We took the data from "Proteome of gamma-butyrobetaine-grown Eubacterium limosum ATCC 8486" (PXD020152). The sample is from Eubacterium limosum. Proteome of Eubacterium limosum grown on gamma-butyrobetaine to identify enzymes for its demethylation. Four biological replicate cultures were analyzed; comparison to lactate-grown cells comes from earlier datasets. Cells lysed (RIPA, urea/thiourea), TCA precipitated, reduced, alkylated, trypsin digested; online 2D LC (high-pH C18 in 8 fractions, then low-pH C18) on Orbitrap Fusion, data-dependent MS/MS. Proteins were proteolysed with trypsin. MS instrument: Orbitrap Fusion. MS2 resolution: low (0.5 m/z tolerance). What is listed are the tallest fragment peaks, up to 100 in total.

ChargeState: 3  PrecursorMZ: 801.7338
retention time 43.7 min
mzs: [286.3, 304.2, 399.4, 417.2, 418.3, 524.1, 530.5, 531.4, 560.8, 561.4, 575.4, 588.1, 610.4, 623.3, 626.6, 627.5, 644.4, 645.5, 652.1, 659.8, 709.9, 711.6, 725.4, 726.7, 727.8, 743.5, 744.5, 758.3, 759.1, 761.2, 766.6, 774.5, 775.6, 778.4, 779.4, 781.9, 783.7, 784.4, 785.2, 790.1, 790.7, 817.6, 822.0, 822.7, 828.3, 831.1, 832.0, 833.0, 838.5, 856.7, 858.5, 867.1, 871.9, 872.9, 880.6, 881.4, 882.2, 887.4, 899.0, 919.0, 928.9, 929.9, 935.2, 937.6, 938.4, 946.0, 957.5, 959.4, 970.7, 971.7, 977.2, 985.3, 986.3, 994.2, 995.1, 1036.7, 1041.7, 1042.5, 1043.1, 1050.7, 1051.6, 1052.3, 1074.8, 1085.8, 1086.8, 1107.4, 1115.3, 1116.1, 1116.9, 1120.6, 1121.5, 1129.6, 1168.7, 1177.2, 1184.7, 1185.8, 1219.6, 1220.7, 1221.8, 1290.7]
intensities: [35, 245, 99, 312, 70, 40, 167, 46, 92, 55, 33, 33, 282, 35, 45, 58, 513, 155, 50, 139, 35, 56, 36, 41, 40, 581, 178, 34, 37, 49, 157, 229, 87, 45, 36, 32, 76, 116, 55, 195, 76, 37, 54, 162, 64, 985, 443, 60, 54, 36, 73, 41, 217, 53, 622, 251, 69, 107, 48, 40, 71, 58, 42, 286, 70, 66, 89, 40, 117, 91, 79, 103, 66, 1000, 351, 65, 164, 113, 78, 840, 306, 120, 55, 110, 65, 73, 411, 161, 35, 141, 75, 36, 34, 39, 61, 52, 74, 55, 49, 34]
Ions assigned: 304.2 y2+ +ER, 417.2 y3+ +I, 530.5 y4+ +I, 644.4 y5+ +N, 743.5 y6+ +V, 856.7 y7+ +L, 970.7 y8+ +N, 1184.7 y10+ +VD, 828.3 b7+, 957.5 b8+ +E, 1120.6 b9+ +Y, 560.8 b9++, 1219.6 b10+ +V, 610.4 b10++, 659.8 b11++ +V, 774.5 b13++ +DN, 831.1 b14++ +L, 880.6 b15++ +V, 937.6 b16++ +N, 994.2 b17++ +I, 1050.7 b18++ +I, 1115.3 b19++ +E, 838.5 y7-H2O+, 1041.7 b18-H2O++, 418.3 y3+ M+1, 531.4 y4+ M+1, 645.5 y5+ M+1, 744.5 y6+ M+1, 971.7 y8+ M+1, 1121.5 b9+ M+1, 1185.8 y10+ M+1, 1220.7 b10+ M+1
What it could be:
1) HTTMEDIEYVVDNLVNIIER	99%
Modified residues: none
Chemical formula: C104H167N27O36S
Monoisotopic mass: 2402.1788 Da
Mass error: +0.3 ppm
Bond coverage: 13 of 19
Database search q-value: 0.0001
Organism: Eubacterium limosum
Precursor neutral mass: 2402.180 Da
Order taken from the database: H1-I7